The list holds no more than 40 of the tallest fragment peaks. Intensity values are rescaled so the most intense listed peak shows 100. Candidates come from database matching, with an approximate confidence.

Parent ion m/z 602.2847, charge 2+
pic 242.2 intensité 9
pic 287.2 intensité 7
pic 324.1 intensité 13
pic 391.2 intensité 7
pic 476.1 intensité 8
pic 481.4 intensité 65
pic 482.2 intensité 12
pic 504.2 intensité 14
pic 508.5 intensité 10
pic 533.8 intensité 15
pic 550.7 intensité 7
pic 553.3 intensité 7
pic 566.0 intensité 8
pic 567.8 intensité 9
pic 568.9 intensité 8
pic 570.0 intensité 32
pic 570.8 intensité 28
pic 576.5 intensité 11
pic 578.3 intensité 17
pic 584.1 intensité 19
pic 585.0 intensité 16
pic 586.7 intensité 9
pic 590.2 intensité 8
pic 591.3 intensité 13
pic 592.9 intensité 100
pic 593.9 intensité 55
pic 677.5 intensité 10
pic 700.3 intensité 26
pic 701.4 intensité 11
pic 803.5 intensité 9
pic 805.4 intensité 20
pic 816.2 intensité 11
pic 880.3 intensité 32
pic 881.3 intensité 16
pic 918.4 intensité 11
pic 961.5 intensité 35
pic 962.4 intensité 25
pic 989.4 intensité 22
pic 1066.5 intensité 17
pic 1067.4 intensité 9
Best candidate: HWGVM(ox)EGPFK (90%)
Mods: oxidation on M5; Calculated mass: 1202.5543 Da; Mass error: +0.5 ppm; Cleavages seen: 3 of 9; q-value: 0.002; Observed mass: 1202.555 Da; Residues the ladder does not order: G3-G7, P8-K10
Annotation:
- 391.2: y3
- 880.3: y8
- 1066.5: y9
- 533.8: y9^2
- 324.1: b2
- 805.4: y7-18
- 592.9: parent-18^2
- 881.3: y8 iso1
- 1067.4: y9 iso1

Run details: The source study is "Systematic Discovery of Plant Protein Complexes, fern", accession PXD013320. The sample was sourced from Ceratopteris richardii. Sample conditions: run type: fraction series; material: frond extract; extract: native extract, size exclusion chromatography. Proteins were proteolysed with trypsin. Note that the instrument was Orbitrap Fusion. MS2 resolution: low (0.5 m/z tolerance).